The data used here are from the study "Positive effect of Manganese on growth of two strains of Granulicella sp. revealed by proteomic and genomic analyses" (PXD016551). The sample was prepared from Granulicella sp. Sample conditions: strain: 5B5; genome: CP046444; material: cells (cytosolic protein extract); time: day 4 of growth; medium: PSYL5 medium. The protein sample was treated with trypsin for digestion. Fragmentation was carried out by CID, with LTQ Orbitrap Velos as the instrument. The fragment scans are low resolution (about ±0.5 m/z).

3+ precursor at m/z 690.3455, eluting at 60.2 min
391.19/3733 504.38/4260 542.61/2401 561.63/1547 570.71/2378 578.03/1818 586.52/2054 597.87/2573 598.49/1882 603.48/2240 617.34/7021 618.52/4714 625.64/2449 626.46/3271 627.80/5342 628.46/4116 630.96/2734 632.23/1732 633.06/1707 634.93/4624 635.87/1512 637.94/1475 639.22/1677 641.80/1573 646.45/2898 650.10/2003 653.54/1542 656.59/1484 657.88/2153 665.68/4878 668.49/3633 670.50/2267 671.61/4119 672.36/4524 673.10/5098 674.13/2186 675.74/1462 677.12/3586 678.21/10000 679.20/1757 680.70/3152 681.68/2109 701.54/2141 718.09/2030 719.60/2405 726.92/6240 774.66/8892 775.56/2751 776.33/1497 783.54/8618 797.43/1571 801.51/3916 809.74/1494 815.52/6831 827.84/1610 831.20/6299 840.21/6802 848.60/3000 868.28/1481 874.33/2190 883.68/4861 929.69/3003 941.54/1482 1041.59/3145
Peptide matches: unknown